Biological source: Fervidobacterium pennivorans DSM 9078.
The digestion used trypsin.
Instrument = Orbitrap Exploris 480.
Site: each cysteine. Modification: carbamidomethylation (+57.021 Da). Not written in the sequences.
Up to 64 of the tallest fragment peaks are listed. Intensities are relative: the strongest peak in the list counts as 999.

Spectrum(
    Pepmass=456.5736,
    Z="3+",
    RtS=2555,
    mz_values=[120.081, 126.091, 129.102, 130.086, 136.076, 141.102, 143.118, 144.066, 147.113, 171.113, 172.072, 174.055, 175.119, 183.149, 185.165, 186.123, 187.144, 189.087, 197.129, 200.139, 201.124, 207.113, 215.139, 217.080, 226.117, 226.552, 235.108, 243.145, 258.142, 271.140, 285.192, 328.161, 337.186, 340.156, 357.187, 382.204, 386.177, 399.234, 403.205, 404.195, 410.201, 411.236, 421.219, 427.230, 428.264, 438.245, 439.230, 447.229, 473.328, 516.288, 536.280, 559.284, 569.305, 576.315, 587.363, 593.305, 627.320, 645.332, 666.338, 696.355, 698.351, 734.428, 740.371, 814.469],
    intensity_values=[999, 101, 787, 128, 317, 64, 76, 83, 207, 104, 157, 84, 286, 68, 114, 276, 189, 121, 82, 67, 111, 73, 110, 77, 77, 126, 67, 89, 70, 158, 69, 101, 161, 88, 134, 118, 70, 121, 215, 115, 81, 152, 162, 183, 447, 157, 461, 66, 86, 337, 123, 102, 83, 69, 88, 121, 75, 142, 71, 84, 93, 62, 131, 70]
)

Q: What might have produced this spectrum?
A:
1) KIGYNFEINNR - very strong, 99%

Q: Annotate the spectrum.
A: 120.081 = imm F, 136.076 = imm Y, 141.102 = b3-H2O 2+, 175.119 = y1, 386.177 = y3-NH3, 403.205 = y3, 516.288 = y4, 559.284 = b5-NH3, 576.315 = b5, 627.320 = y5-H2O, 645.332 = y5

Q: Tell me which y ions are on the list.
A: y1, y3, y4 and y5.

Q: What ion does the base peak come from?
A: m/z 120.081, ion imm F, the immonium ion of phenylalanine.

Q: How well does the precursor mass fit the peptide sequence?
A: The error is -0.3 ppm relative to the theoretical m/z of 456.5737.